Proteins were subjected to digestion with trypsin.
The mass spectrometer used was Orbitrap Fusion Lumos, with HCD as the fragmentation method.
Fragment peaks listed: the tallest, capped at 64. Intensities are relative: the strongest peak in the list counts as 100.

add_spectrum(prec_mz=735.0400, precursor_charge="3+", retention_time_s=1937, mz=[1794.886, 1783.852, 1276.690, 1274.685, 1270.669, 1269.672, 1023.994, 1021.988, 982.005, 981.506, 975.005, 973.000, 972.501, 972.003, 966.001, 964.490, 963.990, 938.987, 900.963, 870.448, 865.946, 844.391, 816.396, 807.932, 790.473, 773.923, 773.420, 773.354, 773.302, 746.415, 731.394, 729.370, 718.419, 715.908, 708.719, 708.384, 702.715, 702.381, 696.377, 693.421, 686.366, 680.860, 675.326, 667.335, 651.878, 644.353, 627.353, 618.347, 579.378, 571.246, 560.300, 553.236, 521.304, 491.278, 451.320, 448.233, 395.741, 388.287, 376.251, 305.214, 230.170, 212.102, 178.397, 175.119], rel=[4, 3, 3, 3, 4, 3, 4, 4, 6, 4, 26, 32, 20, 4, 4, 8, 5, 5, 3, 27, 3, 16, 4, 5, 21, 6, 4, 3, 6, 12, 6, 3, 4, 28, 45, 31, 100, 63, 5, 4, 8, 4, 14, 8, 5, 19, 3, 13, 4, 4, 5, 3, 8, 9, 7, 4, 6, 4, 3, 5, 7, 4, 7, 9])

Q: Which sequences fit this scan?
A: (tmtpro)-ADS(ph)DGAK(tmtpro)PEPVAMAR
Probability correct: 0.99

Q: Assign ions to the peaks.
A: 175.119 [y1], 305.214 [cleaved tag], 376.251 [b1], 448.233 [y4], 491.278 [b2], 560.300 [b3-H3PO4], 618.347 [b7-H3PO4++], 644.353 [y6], 651.878 [y9++], 667.335 [b7++], 675.326 [b4-H3PO4], 702.381 [prec-H3PO4+++], 702.715 [prec-H3PO4+++ isotope], 715.908 [y11++], 729.370 [prec-NH3+++], 731.394 [b9-H3PO4++], 773.302 [b4], 773.420 [y12++], 773.923 [y12++ isotope], 807.932 [y13-H3PO4++], 870.448 [y8]